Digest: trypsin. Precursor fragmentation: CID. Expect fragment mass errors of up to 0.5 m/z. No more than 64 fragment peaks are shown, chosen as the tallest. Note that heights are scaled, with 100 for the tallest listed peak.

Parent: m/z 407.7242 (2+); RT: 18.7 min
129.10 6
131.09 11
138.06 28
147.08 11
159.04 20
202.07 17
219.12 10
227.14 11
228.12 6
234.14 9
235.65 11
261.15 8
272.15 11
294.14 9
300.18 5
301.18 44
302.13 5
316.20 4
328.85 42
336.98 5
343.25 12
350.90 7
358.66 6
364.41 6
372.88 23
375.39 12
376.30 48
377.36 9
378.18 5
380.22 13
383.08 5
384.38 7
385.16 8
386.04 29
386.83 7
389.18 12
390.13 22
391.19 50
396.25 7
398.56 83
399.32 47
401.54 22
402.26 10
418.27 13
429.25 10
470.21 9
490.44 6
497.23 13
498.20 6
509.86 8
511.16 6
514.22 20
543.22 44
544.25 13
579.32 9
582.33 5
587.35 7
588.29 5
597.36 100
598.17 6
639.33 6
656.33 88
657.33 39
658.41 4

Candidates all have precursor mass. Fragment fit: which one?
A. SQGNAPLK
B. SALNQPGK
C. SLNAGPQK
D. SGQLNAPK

Candidate B. Count the b and y ions that match: 5 for A, 11 for B, 4 for C and 5 for D.

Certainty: high
What each peak is: 147.08 -> y1; 301.18 -> y3; 429.25 -> y4; 543.22 -> y5; 656.33 -> y6; 328.85 -> y6 2+; 159.04 -> b2; 272.15 -> b3; 386.04 -> b4; 514.22 -> b5; 129.10 -> y1-H2O; 639.33 -> y6-NH3; 497.23 -> b5-NH3; 131.09 -> a2; 398.56 -> precursor-H2O 2+; 544.25 -> y5 isotope; 657.33 -> y6 isotope